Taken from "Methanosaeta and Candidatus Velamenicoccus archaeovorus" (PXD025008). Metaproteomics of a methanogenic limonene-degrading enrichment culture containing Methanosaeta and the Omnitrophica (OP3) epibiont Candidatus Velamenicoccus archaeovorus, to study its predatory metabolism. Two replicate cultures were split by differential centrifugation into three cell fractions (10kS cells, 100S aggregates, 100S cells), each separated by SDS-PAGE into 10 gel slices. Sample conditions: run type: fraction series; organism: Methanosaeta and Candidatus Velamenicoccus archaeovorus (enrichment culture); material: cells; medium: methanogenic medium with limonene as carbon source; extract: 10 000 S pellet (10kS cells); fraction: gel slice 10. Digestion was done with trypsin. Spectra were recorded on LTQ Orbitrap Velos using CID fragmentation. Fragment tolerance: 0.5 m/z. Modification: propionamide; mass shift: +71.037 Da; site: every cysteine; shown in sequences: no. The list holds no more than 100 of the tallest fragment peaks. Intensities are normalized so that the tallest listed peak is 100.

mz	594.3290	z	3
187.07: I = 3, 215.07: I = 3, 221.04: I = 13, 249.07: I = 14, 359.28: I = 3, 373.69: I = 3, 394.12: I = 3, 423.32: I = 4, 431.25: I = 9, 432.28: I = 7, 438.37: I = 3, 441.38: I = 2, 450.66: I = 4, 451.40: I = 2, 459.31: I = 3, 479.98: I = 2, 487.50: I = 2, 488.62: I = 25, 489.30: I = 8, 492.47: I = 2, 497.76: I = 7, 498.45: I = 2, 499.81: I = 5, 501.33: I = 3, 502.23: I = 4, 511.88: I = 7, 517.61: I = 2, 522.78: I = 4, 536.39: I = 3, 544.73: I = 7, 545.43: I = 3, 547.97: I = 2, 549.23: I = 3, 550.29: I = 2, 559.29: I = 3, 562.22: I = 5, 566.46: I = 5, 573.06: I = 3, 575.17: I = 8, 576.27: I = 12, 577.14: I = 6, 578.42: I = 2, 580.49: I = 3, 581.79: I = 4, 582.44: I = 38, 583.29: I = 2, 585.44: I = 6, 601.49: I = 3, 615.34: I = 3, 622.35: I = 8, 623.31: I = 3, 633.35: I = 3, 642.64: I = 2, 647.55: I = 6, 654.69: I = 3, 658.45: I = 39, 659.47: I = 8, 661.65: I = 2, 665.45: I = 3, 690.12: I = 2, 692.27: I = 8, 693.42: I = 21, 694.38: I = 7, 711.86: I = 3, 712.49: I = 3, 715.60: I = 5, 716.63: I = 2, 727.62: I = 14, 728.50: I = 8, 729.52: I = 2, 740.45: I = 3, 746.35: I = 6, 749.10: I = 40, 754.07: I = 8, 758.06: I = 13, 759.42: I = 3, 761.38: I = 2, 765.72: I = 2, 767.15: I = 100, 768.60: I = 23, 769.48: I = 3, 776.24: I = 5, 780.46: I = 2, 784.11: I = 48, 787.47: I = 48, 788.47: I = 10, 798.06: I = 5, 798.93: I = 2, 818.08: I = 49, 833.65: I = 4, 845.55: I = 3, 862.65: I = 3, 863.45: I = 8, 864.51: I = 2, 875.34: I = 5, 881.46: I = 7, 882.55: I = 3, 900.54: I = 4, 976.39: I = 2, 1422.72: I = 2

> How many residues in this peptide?
The peptide is 16 residues long.

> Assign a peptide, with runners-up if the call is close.
TFPLYASTIEGIELVK (0.99)

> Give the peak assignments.
359.28 y3 | 601.49 y5 | 658.45 y6 | 787.47 y7 | 900.54 y8 | 501.33 y9²⁺ | 580.49 y11²⁺ | 767.15 y14²⁺ | 249.07 b2 | 459.31 b4 | 622.35 b5 | 693.42 b6 | 780.46 b7 | 881.46 b8 | 497.76 b9²⁺ | 1422.72 b13 | 711.86 b13²⁺ | 768.60 b14²⁺ | 818.08 b15²⁺ | 758.06 y14-H2O²⁺ | 863.45 b8-H2O | 431.25 a4 | 623.31 b5 M+1 | 659.47 y6 M+1 | 694.38 b6 M+1 | 788.47 y7 M+1 | 864.51 b8-H2O M+1

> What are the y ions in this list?
y3, y5, y6, y7, y8, y9, y11 and y14.